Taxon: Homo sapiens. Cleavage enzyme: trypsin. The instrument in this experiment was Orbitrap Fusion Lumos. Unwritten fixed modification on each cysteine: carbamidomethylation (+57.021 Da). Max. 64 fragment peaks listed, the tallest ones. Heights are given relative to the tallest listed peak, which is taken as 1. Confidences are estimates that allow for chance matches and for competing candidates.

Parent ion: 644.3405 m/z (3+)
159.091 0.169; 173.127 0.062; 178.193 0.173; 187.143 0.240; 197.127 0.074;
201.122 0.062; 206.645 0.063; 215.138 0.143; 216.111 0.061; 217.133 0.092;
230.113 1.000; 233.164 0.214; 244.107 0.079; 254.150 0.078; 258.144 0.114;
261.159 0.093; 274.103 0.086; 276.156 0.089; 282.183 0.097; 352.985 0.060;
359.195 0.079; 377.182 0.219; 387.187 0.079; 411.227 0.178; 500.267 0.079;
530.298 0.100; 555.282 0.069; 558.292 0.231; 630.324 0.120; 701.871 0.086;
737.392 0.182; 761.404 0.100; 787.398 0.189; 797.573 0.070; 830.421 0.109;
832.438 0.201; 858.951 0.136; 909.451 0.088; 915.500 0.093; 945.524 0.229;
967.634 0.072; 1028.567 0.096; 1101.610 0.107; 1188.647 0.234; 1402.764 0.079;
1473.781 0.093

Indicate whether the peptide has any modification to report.
No, none to report.

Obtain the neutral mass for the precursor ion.
Using (m/z − 1.00728) × 3, the mass is 1930.000 Da.

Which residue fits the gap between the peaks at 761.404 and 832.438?
Subtraction gives 71.034, which matches the residue mass of alanine (A) (71.037).

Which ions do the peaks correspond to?
W immonium at 159.09 | a2 at 187.14 | b2-H2O at 197.13 | b2 at 215.14 | int GW-CO at 216.11 | int GW at 244.11 | b3-H2O at 254.15 | y2-H2O at 258.14 | y2 at 276.16 | y13 2+ at 701.87 | y14 2+ at 737.39 | y6 at 761.40 | b8 at 830.42 | y7 at 832.44 | y16 2+ at 858.95 | y17 2+ at 909.45 | y8 at 945.52 | y10 at 1101.61 | y11 at 1188.65 | y13 at 1402.76 | y14 at 1473.78

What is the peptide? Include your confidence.
* LTGWADVSGVLAELKDEK: secure

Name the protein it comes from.
Solute carrier family 2, facilitated glucose transporter member 4 (SLC2A4, P14672), residues 247 to 264.

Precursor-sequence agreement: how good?
From the calculated m/z, 644.3422, an error of -2.6 ppm follows.